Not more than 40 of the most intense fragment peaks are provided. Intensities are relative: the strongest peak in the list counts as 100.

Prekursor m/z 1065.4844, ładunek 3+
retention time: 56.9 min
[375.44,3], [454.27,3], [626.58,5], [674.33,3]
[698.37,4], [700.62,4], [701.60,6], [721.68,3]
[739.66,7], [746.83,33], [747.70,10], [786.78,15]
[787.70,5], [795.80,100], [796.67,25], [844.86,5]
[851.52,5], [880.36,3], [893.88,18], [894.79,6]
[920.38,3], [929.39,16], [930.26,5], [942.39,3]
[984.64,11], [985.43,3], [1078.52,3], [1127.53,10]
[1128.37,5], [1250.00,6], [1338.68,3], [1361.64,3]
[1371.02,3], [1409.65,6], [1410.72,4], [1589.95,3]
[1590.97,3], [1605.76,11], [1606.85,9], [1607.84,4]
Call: EDPIY[Phospho]DEPEGLAPVPPQGLY[Phospho]DLPREPK 90%
Chemical formula: C138H210N32O51P2; Calculated mass: 3193.4298 Da; Error: +0.5 ppm; Matched intensity: 68%; From protein: Docking protein 1 (DOK1, Q99704); Residues: 358-384; Measured neutral mass: 3193.431 Da
Ion assignments:
ion	m/z
y5	626.58
b5	698.37
y6	739.66
y12^2	746.83
y13-H2O^2	786.78
y13^2	795.80
y15^2	893.88
y16^2	929.39
b7	942.39
y19^2	1078.52
y20^2	1127.53
b11	1338.68
y23^2	1371.02
b12	1409.65
b12 M+1	1410.72
y13	1589.95
y13 M+1	1590.97
b14	1605.76
b14 M+1	1606.85

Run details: The sample analysed here came from Homo sapiens. EGF-stimulated HEK293 cells; tryptic digestion; phosphopeptides enriched by PolyMAC after immunoprecipitation, or by PT66 pY antibody plus PolyMAC for global analysis; LC-MS/MS on LTQ Orbitrap Velos; Proteome Discoverer 2.2. The sample: strain: HEK293 SHP2 knockout; material: cells; genotype: wild-type SHP2; treatment: EGF. Proteins were digested with trypsin. Instrument used: LTQ Orbitrap Velos. Fragmentation used: CID. Fragments were measured at unit resolution, so match them within 0.5 m/z.